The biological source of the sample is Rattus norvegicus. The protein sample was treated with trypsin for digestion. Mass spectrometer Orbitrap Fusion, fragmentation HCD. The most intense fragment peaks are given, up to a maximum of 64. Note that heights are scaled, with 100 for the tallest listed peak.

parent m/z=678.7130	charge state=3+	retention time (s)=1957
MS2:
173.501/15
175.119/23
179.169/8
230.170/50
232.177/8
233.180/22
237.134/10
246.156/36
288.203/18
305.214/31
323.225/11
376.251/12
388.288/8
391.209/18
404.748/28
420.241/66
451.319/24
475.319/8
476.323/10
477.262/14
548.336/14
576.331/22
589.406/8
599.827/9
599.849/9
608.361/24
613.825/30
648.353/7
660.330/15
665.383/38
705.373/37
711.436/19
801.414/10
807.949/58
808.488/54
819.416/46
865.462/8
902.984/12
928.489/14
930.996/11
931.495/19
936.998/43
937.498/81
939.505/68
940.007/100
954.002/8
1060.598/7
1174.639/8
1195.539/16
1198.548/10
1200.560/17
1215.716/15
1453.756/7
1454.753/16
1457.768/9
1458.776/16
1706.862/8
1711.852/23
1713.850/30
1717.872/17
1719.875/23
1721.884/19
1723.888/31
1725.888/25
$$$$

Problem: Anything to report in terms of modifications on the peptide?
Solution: Yes, it is modified: a TMTpro tag on the N-terminus and a TMTpro tag on K13.

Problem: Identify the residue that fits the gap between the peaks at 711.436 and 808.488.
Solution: The residue matching the gap of 97.052 is proline (P), residue mass 97.053.

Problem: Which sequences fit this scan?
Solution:
#1 [TMTpro]-DGVENPGPRPPYK[TMTpro]: very high

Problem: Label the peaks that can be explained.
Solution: y1 +K[TMTpro] 451.319, y3 +PY 711.436, y4 +P 808.488, y4 2+ 404.748, y8 1215.716, y8 2+ 608.361, y9 2+ +N 665.383, y12 2+ +GVE 807.949, b1 +[TMTpro]-D 420.241, b2 +G 477.262, b3 +V 576.331, b4 +E 705.373, b5 +N 819.416, b9 2+ 613.825, y8-NH3 2+ 599.849, a3 548.336, whole tag 305.214

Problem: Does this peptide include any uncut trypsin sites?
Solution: No missed cleavages.

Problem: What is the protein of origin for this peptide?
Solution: Brain-enriched guanylate kinase-associated protein (Begain, O88881), residues 230 to 242.

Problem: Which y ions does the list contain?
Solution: y1, y3, y4, y8, y9 and y12.

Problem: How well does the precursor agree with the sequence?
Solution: The m/z should be 678.7136 in theory, so the error is -1.0 ppm.